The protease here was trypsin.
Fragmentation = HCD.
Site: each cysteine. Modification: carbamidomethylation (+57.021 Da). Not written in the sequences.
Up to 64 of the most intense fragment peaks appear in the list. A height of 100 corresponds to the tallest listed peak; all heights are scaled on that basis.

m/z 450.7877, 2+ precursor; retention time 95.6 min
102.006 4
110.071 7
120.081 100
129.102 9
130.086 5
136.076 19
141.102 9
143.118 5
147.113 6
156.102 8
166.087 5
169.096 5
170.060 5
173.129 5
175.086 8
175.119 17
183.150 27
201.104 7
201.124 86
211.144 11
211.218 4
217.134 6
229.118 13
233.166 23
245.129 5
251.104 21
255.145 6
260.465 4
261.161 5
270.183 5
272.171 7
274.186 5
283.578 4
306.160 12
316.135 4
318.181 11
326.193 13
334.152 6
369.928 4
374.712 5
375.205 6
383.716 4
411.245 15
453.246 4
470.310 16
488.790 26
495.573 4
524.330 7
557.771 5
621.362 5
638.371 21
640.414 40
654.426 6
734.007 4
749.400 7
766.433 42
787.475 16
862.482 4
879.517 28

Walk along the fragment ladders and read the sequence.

The neutral mass is 899.561 Da for the 2+ precursor at m/z 450.7877.

y ladder, starting at 19.018 for water plus a proton, read from the C-terminus:
y1 175.119: +156.101 = R
y2 272.171: +97.052 = P
y4 470.310: +198.139 = perhaps V + V
y6 640.414: +170.104 = a mass that would fit A + V, or G + L/I
y7 787.475: +147.061 = F
The last y ion falls 113.09 short of MH+, which corresponds to L/I

Stepping through the b ions from the N-terminus, beginning from a proton (1.007):
b2 261.161: +260.154 = a mass that would fit F + L/I
b3 318.181: +57.020 = G

The complement of y 470.310 lies 113.08 from b 318.181: L/I

These singly charged ions give only part of the sequence: LFGL[198.139]PR. Leu and Ile weigh the same, so both are written L.

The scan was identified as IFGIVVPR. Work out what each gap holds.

198.139 = VV (calculated 198.137)
Its calculated mass is 899.559 Da, and the precursor gives 899.561.

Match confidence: 99%
Fragment annotation: 120.081 immonium F, 640.414 y6, 233.166 a2, 175.119 y1, 787.475 y7, 470.310 y4, 318.181 b3, 272.171 y2, 255.145 y2-NH3, 261.161 b2, 270.183 internal GIV